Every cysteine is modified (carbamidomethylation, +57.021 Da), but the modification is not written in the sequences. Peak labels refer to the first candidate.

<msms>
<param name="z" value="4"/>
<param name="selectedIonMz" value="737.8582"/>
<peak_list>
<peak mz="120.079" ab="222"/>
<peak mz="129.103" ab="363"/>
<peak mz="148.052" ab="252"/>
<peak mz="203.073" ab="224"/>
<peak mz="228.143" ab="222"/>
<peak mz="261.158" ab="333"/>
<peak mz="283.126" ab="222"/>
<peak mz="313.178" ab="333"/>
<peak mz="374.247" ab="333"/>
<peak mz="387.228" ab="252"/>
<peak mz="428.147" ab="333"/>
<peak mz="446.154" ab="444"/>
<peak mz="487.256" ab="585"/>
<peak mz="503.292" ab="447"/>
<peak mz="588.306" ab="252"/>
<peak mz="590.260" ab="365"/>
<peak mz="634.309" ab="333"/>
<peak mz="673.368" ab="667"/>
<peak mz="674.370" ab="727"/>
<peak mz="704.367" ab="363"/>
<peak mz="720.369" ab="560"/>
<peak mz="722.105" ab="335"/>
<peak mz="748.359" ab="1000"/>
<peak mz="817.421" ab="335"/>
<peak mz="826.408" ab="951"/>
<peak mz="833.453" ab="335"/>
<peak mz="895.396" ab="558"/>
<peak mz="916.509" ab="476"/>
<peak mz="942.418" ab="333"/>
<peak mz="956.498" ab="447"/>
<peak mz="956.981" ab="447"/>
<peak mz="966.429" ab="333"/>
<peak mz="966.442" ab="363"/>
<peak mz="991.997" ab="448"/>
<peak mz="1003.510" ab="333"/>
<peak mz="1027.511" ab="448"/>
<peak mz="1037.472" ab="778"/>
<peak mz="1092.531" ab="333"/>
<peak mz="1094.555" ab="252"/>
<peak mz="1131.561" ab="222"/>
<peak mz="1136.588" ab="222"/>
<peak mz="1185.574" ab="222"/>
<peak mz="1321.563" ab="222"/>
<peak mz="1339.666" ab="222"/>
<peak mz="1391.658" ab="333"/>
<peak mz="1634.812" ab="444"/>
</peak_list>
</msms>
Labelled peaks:
261.16	y2 +NK
374.25	y3 +L
826.41	y14++
956.50	y16++ +FI
992.00	y17++ +A
1027.51	y18++ +A
634.31	b6
748.36	b8 +GG
895.40	b9 +M[+15.9949]
966.43	b10 +A
1037.47	b11 +A
129.10	y1-H2O
1092.53	y19-NH3++
120.08	immonium F
Hits:
1. RGAFAMGGM[+15.9949]AAFIPSKDEEHNNQVLNK: 90%
Chemical formula: C126H198N38O40S2 | Calculated monoisotopic mass: 2947.4069 Da | Precursor error: -1.1 ppm | Share of listed intensity explained: 38% | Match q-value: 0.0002

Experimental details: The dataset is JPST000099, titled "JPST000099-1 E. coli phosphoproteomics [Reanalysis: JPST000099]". The sample material stems from Escherichia coli. Digest: trypsin. Acquisition instrument: TripleTOF 5600.